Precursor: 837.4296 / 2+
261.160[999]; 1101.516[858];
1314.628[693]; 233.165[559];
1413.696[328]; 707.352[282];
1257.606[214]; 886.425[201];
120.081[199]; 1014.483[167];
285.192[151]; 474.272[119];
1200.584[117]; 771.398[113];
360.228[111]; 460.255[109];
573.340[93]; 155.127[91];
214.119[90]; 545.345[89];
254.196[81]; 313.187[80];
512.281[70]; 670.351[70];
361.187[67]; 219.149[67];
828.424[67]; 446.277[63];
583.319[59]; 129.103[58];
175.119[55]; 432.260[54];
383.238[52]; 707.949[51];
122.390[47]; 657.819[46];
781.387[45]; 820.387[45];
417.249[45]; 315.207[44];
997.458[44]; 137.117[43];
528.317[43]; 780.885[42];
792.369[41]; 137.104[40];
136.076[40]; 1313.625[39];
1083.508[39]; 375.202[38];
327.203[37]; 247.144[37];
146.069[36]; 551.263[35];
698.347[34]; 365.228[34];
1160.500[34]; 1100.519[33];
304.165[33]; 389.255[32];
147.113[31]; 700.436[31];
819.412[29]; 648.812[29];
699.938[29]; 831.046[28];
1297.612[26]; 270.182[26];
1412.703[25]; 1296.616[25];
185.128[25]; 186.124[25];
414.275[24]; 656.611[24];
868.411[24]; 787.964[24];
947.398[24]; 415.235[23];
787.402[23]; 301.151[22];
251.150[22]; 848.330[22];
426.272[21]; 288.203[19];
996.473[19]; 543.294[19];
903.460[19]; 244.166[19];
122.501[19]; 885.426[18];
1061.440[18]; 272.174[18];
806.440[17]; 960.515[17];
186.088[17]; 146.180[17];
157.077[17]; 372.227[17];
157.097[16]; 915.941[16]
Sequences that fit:
1. IFVGGVSQDTSAEEVK[+8.0142] (99%)
Monoisotopic mass: 1672.8399 Da; Precursor error: +2.8 ppm; Bonds covered: 15 of 15; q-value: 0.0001
Peak identities: y1 +K[+8.0142] at 155.127 | y2 +V at 254.196 | y3 +E at 383.238 | y4 +E at 512.281 | y5 +A at 583.319 | y6 +S at 670.351 | y7 +T at 771.398 | y8 +D at 886.425 | y9 +Q at 1014.483 | y10 +S at 1101.516 | y10²⁺ at 551.263 | y11 +V at 1200.584 | y12 +G at 1257.606 | y13 +G at 1314.628 | y13²⁺ at 657.819 | y14 +V at 1413.696 | y14²⁺ at 707.352 | y15²⁺ +F at 780.885 | b2 +IF at 261.160 | b3 +V at 360.228 | b4 +G at 417.249 | b5 +G at 474.272 | b6 +V at 573.340 | b9 +SQD at 903.460 | y1-H2O at 137.117 | y3-H2O at 365.228 | y8-H2O at 868.411 | y9-H2O at 996.473 | y9-NH3 at 997.458 | y10-H2O at 1083.508 | y13-H2O at 1296.616 | y13-NH3 at 1297.612 | y13-H2O²⁺ at 648.812 | y14-H2O²⁺ at 698.347 | a2 at 233.165 | a4 at 389.255 | a5 at 446.277 | a6 at 545.345 | precursor-H2O²⁺ at 828.424 | internal VG-CO at 129.103 | internal VG at 157.097 | internal VGG at 214.119 | internal FV-CO at 219.149 | internal FV at 247.144 | internal GGVS at 301.151 | internal FVG at 304.165 | internal VGGV at 313.187 | internal FVGG at 361.187 | imm(F) at 120.081 | y15²⁺ iso1 at 781.387

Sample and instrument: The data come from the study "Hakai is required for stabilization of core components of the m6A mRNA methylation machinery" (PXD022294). The sample originates from Drosophila melanogaster. Experimental condition: strain: S2R+; material: cells; silac mix: Hakai knockdown (heavy) vs lacZ control knockdown (light), forward. Proteolysis was carried out with trypsin. Acquisition: HCD on Q Exactive Plus.